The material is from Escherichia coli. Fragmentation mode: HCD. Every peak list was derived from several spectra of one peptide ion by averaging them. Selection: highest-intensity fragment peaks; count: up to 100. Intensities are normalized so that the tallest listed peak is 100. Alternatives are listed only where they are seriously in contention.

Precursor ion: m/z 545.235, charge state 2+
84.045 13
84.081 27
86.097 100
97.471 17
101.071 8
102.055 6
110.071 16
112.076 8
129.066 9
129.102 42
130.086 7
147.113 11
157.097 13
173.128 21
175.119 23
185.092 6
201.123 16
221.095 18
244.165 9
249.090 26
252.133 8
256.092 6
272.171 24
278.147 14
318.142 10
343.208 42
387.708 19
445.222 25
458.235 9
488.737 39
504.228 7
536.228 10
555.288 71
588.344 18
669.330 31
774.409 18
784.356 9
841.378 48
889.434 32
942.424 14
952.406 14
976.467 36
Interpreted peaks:
ion	m/z
y(1)	175.12
y(2)	272.17
y(3)	343.21
y(4)	458.24
y(5)	555.29
y(5)^2	278.15
y(6)	669.33
y(7)	784.36
y(8)	841.38
y(9)	942.42
b(2)	249.09
b(2)-CH4SO	185.09
a(2)	221.10
parent-H2O^2	536.23
Sequence: M(+15.99)TGDNPDAPR
Certainty: 99%
Alternatives: none
Mods: oxidation on M1 | Theoretical neutral mass: 1088.4557 Da | Explained intensity: 38% | Cleavages seen: 9 of 9 | Source protein: Protein YdcF (ydcF, P34209) | Protein's organism: Escherichia coli